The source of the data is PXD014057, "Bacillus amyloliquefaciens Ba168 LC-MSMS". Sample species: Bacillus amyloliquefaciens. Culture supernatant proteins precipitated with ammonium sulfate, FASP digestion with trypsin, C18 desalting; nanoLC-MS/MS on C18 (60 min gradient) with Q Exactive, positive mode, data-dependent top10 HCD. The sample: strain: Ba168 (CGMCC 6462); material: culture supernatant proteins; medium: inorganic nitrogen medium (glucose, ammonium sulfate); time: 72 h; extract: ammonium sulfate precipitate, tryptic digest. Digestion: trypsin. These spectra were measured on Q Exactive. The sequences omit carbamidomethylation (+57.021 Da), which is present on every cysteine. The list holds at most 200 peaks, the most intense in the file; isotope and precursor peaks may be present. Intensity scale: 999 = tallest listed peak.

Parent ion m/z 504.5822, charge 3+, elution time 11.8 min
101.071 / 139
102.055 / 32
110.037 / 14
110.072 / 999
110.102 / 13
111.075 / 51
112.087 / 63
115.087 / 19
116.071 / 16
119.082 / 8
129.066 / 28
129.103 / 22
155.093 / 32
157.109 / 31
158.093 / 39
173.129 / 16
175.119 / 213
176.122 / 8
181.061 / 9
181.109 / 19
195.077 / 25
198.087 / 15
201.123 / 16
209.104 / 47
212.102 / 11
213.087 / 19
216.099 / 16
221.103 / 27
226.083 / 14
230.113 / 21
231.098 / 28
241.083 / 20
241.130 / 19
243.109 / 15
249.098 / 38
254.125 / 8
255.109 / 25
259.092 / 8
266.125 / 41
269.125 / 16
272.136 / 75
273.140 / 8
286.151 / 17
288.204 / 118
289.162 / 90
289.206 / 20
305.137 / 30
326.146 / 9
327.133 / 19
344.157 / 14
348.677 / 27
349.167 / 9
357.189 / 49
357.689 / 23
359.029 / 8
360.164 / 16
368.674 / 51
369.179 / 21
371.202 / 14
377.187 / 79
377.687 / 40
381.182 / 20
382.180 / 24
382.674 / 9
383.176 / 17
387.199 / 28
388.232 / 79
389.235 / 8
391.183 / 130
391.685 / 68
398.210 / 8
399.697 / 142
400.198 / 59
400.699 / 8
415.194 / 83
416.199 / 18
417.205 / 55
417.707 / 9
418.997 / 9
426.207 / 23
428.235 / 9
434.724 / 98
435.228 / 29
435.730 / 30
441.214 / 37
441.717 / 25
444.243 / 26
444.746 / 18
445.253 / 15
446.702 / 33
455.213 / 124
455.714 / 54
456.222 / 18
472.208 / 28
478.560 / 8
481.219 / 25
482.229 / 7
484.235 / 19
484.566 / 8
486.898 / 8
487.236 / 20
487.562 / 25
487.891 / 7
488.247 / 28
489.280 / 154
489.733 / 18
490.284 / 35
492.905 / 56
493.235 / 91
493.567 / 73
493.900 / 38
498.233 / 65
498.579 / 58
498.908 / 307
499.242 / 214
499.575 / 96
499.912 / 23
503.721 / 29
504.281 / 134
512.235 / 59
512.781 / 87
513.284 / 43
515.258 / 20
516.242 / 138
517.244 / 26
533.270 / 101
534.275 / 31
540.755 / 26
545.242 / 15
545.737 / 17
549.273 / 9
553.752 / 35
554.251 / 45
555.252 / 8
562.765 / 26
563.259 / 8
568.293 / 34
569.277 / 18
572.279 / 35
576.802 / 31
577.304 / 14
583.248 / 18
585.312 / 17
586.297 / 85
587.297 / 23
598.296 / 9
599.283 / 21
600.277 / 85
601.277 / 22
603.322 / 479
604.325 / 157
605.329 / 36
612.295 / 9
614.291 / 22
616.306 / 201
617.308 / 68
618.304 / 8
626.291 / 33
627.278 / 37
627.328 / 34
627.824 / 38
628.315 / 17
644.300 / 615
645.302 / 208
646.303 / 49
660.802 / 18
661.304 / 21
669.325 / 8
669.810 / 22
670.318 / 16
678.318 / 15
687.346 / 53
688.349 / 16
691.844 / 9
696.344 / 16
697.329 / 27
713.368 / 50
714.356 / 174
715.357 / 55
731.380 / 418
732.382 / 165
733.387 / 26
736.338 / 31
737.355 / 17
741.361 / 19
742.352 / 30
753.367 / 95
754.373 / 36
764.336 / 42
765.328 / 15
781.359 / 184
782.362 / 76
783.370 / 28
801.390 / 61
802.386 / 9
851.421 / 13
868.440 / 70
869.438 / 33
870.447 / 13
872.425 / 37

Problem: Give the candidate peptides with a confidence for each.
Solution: REETQHQNTVNR
Reliability: confident

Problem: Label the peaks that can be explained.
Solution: 101.071 is imm. Q, 102.055 is imm. E, 110.072 is imm. H, 111.075 is imm. H isotope, 112.087 is imm. R-NH3, 157.109 is y1-H2O, 158.093 is y1-NH3, 173.129 is internal TV-CO, 175.119 is y1, 176.122 is y1 isotope, 198.087 is internal NT-H2O, 201.123 is internal TV, 212.102 is internal TQ-H2O, 213.087 is internal ET-H2O, 216.099 is internal NT, 230.113 is internal TQ, 231.098 is internal ET, 241.083 is internal EE-H2O, 243.109 is internal QN, 259.092 is internal EE, 266.125 is internal QH, 269.125 is b2-NH3, 272.136 is y2-NH3, 273.140 is y2-NH3 isotope, 286.151 is b2, 289.162 is y2, 326.146 is internal QNT-H2O, 344.157 is internal QNT, 357.189 is y6-H2O^2, 357.689 is y6-H2O^2 isotope, 371.202 is y3-NH3, 382.180 is b6-H2O^2, 382.674 is b6-NH3^2, 387.199 is a3, 388.232 is y3, 389.235 is y3 isotope, 391.183 is b6^2, 391.685 is b6^2 isotope, 415.194 is b3, 416.199 is b3 isotope, 426.207 is y7-NH3^2, 434.724 is y7^2, 435.228 is y7^2 isotope, 435.730 is y7^2 2nd isotope, 446.702 is b7-NH3^2, 455.213 is b7^2, 455.714 is b7^2 isotope, 481.219 is internal HQNT, 488.247 is a4, 489.280 is y4, 490.284 is y4 isotope, 498.233 is b4-H2O, 498.579 is precursor-H2O^3, 498.908 is precursor-NH3^3, 499.242 is precursor-NH3^3 isotope, 499.575 is precursor-NH3^3 2nd isotope, 499.912 is precursor-NH3^3 3rd isotope, 512.235 is b8^2, 516.242 is b4, 517.244 is b4 isotope, 549.273 is y9^2, 553.752 is b9-H2O^2, 554.251 is b9-NH3^2, 585.312 is y5-H2O, 586.297 is y5-NH3, 587.297 is y5-NH3 isotope, 603.322 is y5, 604.325 is y5 isotope, 605.329 is y5 2nd isotope, 612.295 is b10^2, 616.306 is a5, 617.308 is a5 isotope, 626.291 is b5-H2O, 627.278 is b5-NH3, 644.300 is b5, 645.302 is b5 isotope, 646.303 is b5 2nd isotope, 660.802 is b11-NH3^2, 661.304 is b11-NH3^2 isotope, 669.810 is y11-NH3^2, 670.318 is y11-NH3^2 isotope, 678.318 is y11^2, 713.368 is y6-H2O, 714.356 is y6-NH3, 715.357 is y6-NH3 isotope, 731.380 is y6, 732.382 is y6 isotope, 733.387 is y6 2nd isotope, 753.367 is a6, 754.373 is a6 isotope, 764.336 is b6-NH3, 781.359 is b6, 782.362 is b6 isotope, 783.370 is b6 2nd isotope, 851.421 is y7-NH3, 868.440 is y7, 869.438 is y7 isotope, 870.447 is y7 2nd isotope

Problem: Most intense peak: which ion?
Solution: The m/z 110.072 peak is imm. H, meaning the immonium ion of histidine.

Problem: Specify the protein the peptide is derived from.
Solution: Cell division protein FtsZ (ftsZ, A0A9Q3QK36), residues 348 to 359.

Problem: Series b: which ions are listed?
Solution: b2, b3, b4, b5, b6, b7, b8 and b10.

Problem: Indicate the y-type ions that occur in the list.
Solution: y1, y2, y3, y4, y5, y6, y7, y9 and y11.